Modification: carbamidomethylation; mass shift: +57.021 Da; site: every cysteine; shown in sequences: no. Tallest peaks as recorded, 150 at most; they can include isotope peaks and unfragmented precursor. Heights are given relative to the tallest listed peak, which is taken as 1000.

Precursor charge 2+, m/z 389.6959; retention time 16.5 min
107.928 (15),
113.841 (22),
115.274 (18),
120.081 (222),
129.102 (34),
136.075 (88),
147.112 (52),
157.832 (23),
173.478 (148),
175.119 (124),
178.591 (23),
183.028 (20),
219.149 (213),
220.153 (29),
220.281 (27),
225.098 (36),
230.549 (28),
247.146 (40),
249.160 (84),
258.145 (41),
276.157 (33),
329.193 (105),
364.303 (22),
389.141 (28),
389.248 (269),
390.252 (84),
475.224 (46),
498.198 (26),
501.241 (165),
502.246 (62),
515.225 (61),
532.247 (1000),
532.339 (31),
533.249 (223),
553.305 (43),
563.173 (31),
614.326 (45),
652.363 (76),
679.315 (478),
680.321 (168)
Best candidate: VFGANDR (95%)
Mods: none
Chemical formula: C33H51N11O11
Precursor mass error: +0.4 ppm
Matched intensity: 61%
Bonds covered: 4 of 6
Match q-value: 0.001
Source protein: Sulfate adenylyltransferase (sua1, B6K4C0)
Residues: 132-138
Measured neutral mass: 777.377 Da
Peak annotations:
- 175.119: y1 +R
- 475.224: y4 +AND
- 532.247: y5 +G
- 679.315: y6 +F
- 247.146: b2 +VF
- 515.225: y5-NH3
- 219.149: a2
- 120.081: imm(F)
- 220.153: a2 M+1
- 533.249: y5 M+1
- 680.321: y6 M+1

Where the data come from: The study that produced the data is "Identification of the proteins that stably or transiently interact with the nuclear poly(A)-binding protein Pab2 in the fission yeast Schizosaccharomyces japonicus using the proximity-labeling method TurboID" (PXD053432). The sample was sourced from Schizosaccharomyces japonicus. Experimental condition: material: vegetative cells; genotype: parental strain (untagged); treatment: no bait (parental control); extract: streptavidin enrichment of biotinylated proteins. Protease: trypsin. Fragmentation was carried out by HCD, with Orbitrap Fusion as the instrument.